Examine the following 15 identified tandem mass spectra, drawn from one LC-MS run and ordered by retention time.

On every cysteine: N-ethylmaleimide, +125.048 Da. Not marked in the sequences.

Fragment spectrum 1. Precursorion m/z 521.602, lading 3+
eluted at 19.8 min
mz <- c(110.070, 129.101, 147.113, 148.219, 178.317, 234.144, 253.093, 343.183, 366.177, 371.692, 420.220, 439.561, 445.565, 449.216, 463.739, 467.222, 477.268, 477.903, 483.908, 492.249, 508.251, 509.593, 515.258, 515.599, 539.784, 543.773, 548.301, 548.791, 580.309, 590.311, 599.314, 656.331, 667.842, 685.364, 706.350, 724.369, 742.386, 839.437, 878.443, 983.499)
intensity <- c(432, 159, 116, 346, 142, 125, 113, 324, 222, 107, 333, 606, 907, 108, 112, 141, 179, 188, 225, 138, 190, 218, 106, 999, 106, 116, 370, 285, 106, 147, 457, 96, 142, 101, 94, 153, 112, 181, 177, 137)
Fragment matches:
147.113,y1
234.144,y2
477.268,y5
548.301,y6
685.364,y7
343.183,y7²⁺
742.386,y8
371.692,y8²⁺
839.437,y9
420.220,y9²⁺
463.739,y10²⁺
983.499,y11
492.249,y11²⁺
548.791,y12²⁺
599.314,y13²⁺
667.842,y14²⁺
445.565,y14³⁺
483.908,y15³⁺
366.177,b3
467.222,b4
580.309,b5
724.369,b7
878.443,b9
508.251,b10²⁺
543.773,b11²⁺
129.101,y1-H2O
539.784,y12-H2O²⁺
590.311,y13-H2O²⁺
449.216,b4-H2O
706.350,b7-H2O
656.331,b14-H2O²⁺
515.599,prec-H2O³⁺
253.093,int DH
110.070,imm(H)
Candidates:
- LDHTLGSPGHAAATSK (99%)
Chemical formula: C66H107N21O23
Monoisotopic mass: 1561.7849 Da
Cleavages seen: 13 of 15
Protein's organism: Rhodotorula toruloides

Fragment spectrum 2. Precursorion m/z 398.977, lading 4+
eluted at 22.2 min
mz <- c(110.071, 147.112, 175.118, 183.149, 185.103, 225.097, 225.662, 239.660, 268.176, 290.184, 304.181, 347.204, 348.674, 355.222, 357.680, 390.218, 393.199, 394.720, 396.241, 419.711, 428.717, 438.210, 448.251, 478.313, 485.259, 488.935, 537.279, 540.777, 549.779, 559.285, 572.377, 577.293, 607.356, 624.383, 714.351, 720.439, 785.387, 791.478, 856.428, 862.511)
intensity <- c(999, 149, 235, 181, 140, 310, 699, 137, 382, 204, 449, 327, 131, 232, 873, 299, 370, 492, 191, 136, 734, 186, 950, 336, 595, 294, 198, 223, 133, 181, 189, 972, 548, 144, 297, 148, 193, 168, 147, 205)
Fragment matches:
175.118,y1
347.204,y3
448.251,y4
577.293,y5
714.351,y6
357.680,y6²⁺
785.387,y7
393.199,y7²⁺
856.428,y8
428.717,y8²⁺
485.259,y9²⁺
549.779,y10²⁺
488.935,y13³⁺
624.383,b5
559.285,y5-H2O
348.674,y6-H2O²⁺
419.711,y8-H2O²⁺
540.777,y10-H2O²⁺
268.176,b2-NH3
478.313,b4-NH3
239.660,b4-NH3²⁺
607.356,b5-NH3
304.181,b5-NH3²⁺
720.439,b6-NH3
791.478,b7-NH3
396.241,b7-NH3²⁺
862.511,b8-NH3
394.720,prec-NH3⁴⁺
110.071,imm(H)
Candidates:
- KRPLELAAHETATR (99%)
Chemical formula: C68H117N23O21
Monoisotopic mass: 1591.8794 Da
Cleavages seen: 10 of 13

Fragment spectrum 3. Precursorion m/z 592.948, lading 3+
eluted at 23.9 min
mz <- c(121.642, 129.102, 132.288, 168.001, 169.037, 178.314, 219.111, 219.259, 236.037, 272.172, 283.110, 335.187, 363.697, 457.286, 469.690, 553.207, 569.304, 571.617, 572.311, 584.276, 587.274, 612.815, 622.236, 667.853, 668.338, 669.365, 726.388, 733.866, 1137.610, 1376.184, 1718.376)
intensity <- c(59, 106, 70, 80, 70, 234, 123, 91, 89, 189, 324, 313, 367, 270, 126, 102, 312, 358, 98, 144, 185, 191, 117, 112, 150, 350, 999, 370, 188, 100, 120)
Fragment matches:
272.172,y2
457.286,y4
572.311,y5
669.365,y6
335.187,y6²⁺
726.388,y7
363.697,y7²⁺
1137.610,y11
569.304,y11²⁺
612.815,y12²⁺
733.866,y14²⁺
553.207,b4
667.853,y13-H2O²⁺
668.338,y13-NH3²⁺
622.236,b5-H2O
283.110,a2
571.617,prec-CH4SO³⁺
587.274,prec-NH3³⁺
Candidates:
- M[Oxidation]YNQSPNSIGPDGKPR (99%)
Chemical formula: C74H117N23O26S
Monoisotopic mass: 1775.8261 Da
Cleavages seen: 8 of 15

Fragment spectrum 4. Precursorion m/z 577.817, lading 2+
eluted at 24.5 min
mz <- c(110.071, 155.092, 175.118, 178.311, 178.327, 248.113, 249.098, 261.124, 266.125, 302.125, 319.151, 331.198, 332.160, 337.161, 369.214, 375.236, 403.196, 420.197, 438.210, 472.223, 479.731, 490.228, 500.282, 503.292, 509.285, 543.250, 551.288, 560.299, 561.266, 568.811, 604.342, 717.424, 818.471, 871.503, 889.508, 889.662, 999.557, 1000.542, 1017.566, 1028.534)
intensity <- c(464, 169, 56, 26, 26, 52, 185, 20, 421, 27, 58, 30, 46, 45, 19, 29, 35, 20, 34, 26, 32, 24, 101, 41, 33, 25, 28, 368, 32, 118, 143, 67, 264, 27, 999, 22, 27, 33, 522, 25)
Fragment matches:
175.118,y1
375.236,y3
503.292,y4
604.342,y5
717.424,y6
818.471,y7
889.508,y8
1017.566,y9
509.285,y9²⁺
266.125,b2
337.161,b3
438.210,b4
551.288,b5
871.503,y8-H2O
999.557,y9-H2O
1000.542,y9-NH3
500.282,y9-H2O²⁺
248.113,b2-H2O
249.098,b2-NH3
319.151,b3-H2O
420.197,b4-H2O
568.811,prec-H2O²⁺
110.071,imm(H)
Candidates:
- HQATITQSLR (99%)
Chemical formula: C48H83N17O16
Monoisotopic mass: 1153.6204 Da
Cleavages seen: 8 of 9

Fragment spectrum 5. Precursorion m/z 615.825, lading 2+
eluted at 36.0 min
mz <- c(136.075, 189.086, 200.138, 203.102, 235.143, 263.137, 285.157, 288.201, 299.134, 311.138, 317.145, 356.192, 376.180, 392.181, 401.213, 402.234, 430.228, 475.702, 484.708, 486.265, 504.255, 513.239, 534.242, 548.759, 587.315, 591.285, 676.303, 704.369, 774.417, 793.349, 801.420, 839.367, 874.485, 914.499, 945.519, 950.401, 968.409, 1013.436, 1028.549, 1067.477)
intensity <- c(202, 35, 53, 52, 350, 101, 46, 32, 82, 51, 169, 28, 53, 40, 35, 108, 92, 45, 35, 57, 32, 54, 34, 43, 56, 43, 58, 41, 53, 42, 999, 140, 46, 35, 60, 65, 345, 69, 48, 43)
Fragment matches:
504.255,y6
591.285,y7
704.369,y8
801.420,y9
401.213,y9²⁺
914.499,y10
1028.549,y11
203.102,b2
317.145,b3
430.228,b4
299.134,b3-H2O
402.234,a4
Candidates:
- TTNIPLSGTGGGR (99%)
Chemical formula: C50H87N17O19
Monoisotopic mass: 1229.6364 Da
Cleavages seen: 6 of 12

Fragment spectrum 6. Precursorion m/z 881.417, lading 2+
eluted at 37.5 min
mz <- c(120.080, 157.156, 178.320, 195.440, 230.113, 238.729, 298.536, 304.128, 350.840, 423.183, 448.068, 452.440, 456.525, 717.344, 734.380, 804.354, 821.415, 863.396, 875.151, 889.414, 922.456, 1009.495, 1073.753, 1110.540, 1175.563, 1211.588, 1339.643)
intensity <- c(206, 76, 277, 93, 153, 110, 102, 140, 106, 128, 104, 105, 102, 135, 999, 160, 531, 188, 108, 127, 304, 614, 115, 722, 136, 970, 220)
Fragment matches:
734.380,y6
821.415,y7
922.456,y8
1009.495,y9
1110.540,y10
1211.588,y11
1339.643,y12
423.183,b4
304.128,b3-H2O
230.113,int TQ
120.080,imm(F)
Candidates:
- SSFTQTTSTSPPTYTR (90%)
Chemical formula: C75H116N20O29
Monoisotopic mass: 1760.8217 Da
Cleavages seen: 7 of 15
Protein's organism: Rhodotorula toruloides

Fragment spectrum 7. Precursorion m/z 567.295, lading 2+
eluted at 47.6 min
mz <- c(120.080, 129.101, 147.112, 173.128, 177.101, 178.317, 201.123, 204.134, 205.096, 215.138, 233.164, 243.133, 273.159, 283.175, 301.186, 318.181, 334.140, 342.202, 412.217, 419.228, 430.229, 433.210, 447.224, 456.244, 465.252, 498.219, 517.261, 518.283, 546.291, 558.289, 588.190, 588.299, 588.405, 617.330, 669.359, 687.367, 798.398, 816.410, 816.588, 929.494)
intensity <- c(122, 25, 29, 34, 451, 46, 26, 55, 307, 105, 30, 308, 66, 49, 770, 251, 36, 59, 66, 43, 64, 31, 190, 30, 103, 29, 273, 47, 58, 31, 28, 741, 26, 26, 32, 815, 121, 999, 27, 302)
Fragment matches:
147.112,y1
204.134,y2
301.186,y3
430.229,y4
517.261,y5
588.299,y6
687.367,y7
816.410,y8
929.494,y9
465.252,y9²⁺
205.096,b2
318.181,b3
447.224,b4
546.291,b5
617.330,b6
129.101,y1-H2O
283.175,y3-H2O
412.217,y4-H2O
669.359,y7-H2O
798.398,y8-H2O
456.244,y9-H2O²⁺
177.101,a2
419.228,a4
558.289,prec-H2O²⁺
215.138,int IE-CO
243.133,int IE
342.202,int IEV
120.080,imm(F)
Candidates:
- GFIEVASEPGK (99%)
Chemical formula: C51H80N12O17
Monoisotopic mass: 1132.5764 Da
Cleavages seen: 9 of 10

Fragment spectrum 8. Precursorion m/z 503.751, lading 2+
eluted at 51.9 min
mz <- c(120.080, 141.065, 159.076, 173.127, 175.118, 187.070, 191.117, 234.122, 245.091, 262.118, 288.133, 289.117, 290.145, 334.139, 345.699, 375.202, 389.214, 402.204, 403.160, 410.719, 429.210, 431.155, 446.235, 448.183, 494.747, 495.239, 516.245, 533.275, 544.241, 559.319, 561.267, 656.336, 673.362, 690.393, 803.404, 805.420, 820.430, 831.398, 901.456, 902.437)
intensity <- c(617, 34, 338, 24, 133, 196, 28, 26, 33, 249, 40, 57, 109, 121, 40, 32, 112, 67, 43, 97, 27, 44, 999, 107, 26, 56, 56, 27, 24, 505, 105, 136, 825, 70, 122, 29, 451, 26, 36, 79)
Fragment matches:
175.118,y1
290.145,y2
389.214,y3
446.235,y4
559.319,y5
673.362,y6
820.430,y7
410.719,y7²⁺
187.070,b2
334.139,b3
448.183,b4
561.267,b5
429.210,y4-NH3
656.336,y6-NH3
803.404,y7-NH3
402.204,y7-NH3²⁺
431.155,b4-NH3
544.241,b5-NH3
159.076,a2
533.275,a5
494.747,prec-H2O²⁺
495.239,prec-NH3²⁺
234.122,int FN-CO
262.118,int FN
375.202,int FNL
120.080,imm(F)
Candidates:
- DAFNLGVDR (99%)
Chemical formula: C43H67N13O15
Monoisotopic mass: 1005.4880 Da
Cleavages seen: 7 of 8

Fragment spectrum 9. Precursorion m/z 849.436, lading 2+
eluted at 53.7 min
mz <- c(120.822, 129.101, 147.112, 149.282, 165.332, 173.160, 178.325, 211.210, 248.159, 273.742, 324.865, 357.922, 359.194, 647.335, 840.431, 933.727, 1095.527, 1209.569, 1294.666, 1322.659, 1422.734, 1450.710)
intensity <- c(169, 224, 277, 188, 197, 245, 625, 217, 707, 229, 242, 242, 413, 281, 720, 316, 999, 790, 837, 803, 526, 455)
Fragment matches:
147.112,y1
248.159,y2
647.335,b5
1095.527,b9
1209.569,b11
1322.659,b12
1450.710,b13
129.101,y1-H2O
359.194,y3-NH3
1294.666,a12
840.431,prec-H2O²⁺
Candidates:
- RPMYVLGYDGGLQTK (90%)
Chemical formula: C76H120N20O22S
Monoisotopic mass: 1696.8607 Da
Cleavages seen: 6 of 14

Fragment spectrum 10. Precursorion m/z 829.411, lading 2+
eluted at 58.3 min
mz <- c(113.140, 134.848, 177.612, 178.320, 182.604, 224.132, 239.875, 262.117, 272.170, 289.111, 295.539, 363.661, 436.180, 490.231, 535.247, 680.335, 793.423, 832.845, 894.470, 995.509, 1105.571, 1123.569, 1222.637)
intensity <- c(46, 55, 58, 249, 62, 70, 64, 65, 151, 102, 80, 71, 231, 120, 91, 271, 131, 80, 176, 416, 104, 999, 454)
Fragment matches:
272.170,y2
680.335,y6
793.423,y7
894.470,y8
995.509,y9
1123.569,y10
1222.637,y11
289.111,b3
436.180,b4
535.247,b5
1105.571,y10-H2O
262.117,int NF
Candidates:
- SSNFVQTTLSTGYPR (99%)
Chemical formula: C72H112N20O25
Monoisotopic mass: 1656.8107 Da
Cleavages seen: 8 of 14

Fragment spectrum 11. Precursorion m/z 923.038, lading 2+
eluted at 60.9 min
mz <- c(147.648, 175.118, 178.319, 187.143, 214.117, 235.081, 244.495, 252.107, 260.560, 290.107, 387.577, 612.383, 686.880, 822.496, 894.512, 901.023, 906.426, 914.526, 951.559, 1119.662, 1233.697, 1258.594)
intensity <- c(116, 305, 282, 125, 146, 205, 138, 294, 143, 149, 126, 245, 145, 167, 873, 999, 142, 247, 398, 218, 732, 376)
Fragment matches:
175.118,y1
894.512,y9
1233.697,y12
612.383,b5
951.559,b8
1119.662,b10
686.880,y13-NH3²⁺
187.143,a2
914.526,prec-NH3²⁺
Candidates:
- TIQLRPLEPAPAQALAR (90%)
Chemical formula: C82H141N25O23
Monoisotopic mass: 1844.0632 Da
Cleavages seen: 4 of 16

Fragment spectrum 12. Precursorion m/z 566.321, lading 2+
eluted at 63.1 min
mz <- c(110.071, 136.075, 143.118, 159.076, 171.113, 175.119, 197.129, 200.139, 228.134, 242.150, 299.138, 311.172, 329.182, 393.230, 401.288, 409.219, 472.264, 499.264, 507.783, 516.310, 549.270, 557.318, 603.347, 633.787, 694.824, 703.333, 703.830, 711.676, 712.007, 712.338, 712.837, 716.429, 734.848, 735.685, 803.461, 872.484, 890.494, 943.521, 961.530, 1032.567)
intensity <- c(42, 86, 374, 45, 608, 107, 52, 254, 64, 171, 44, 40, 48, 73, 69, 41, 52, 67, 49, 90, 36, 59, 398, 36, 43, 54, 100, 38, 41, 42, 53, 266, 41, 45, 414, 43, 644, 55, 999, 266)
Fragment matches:
175.119,y1
401.288,y3
516.310,y4
603.347,y5
716.429,y6
803.461,y7
890.494,y8
961.530,y9
1032.567,y10
171.113,b2
242.150,b3
329.182,b4
393.230,y7-H2O²⁺
872.484,y8-H2O
943.521,y9-H2O
472.264,y9-H2O²⁺
507.783,y10-H2O²⁺
311.172,b4-H2O
143.118,a2
557.318,prec-H2O²⁺
159.076,int AS
Candidates:
- VAASSLSDILR (99%)
Chemical formula: C48H86N14O17
Monoisotopic mass: 1130.6295 Da
Cleavages seen: 9 of 10

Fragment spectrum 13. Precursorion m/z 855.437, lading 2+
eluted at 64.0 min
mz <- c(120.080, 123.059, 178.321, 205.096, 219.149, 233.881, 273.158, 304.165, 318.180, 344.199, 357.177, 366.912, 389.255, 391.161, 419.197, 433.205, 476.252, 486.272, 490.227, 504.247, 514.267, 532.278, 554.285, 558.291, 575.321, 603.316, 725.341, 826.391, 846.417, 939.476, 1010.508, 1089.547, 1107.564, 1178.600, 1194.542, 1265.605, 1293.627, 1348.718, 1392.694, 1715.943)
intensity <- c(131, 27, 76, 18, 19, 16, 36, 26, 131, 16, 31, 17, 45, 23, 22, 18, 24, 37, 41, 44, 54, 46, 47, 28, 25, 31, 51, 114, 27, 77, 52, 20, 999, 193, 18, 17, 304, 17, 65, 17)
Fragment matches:
725.341,y7
826.391,y8
939.476,y9
1010.508,y10
1107.564,y11
554.285,y11²⁺
1178.600,y12
1293.627,y13
1392.694,y14
318.180,b3
532.278,b5
603.316,b6
433.205,y4-NH3
1089.547,y11-H2O
514.267,b5-H2O
575.321,a6
205.096,int GF
304.165,int GFV
120.080,imm(F)
Candidates:
- LGFVDAPALTTSSSTSR (99%)
Chemical formula: C73H120N20O27
Monoisotopic mass: 1708.8632 Da
Cleavages seen: 8 of 16

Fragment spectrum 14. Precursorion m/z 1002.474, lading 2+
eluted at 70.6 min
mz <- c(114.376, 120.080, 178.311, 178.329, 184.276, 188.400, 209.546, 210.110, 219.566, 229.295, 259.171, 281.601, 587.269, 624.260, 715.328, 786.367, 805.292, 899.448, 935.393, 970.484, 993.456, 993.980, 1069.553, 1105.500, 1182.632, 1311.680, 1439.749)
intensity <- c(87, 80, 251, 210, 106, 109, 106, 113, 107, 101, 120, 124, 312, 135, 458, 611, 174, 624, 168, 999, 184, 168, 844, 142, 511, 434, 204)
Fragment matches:
587.269,y5
715.328,y7
786.367,y8
899.448,y9
970.484,y10
1069.553,y11
1182.632,y12
1311.680,y13
1439.749,y14
935.393,b8
1105.500,b10
993.456,prec-H2O²⁺
120.080,imm(F)
Candidates:
- MGFNDQEIVALAGAHSMGR (99%)
Chemical formula: C84H134N26O27S2
Monoisotopic mass: 2002.9353 Da
Cleavages seen: 9 of 18

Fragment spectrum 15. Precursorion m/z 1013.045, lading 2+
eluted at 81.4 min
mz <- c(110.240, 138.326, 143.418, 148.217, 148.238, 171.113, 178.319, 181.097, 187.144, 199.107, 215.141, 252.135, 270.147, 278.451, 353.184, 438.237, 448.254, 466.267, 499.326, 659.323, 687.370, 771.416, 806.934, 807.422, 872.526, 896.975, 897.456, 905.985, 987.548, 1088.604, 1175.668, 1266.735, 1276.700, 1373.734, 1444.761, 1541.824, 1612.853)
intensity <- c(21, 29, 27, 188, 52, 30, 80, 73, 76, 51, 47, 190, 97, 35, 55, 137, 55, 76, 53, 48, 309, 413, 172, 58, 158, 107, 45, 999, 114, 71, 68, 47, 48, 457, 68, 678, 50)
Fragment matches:
872.526,y8
987.548,y9
1088.604,y10
1373.734,y13
687.370,y13²⁺
1444.761,y14
1541.824,y15
771.416,y15²⁺
1612.853,y16
806.934,y16²⁺
905.985,y18²⁺
215.141,b2
896.975,y18-H2O²⁺
466.267,b5-H2O
187.144,a2
171.113,int PT-CO
181.097,int PT-H2O
199.107,int PT
252.135,int PTA-H2O
270.147,int PTA
438.237,int PTAPA
Candidates:
- TIPTAPAPTSTDSALEALLR (90%)
Chemical formula: C88H149N23O31
Monoisotopic mass: 2024.0790 Da
Cleavages seen: 8 of 19

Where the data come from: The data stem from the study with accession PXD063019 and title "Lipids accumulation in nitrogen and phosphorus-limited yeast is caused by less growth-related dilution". Species listed for the study: Yarrowia lipolytica and Rhodotorula toruloides. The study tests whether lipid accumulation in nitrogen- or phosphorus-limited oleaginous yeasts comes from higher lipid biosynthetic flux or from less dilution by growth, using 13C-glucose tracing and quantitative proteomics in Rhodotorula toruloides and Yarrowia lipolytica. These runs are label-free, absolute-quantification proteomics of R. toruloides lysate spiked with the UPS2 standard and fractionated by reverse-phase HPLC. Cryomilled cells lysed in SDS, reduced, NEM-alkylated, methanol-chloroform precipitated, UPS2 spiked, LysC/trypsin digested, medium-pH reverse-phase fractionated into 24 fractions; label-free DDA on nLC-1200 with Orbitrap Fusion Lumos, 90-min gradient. Recorded for this sample: strain: IFO0880; material: cells; method: label-free data-dependent acquisition, Orbitrap Fusion Lumos. Proteolysis was carried out with trypsin. Fragmentation used: HCD.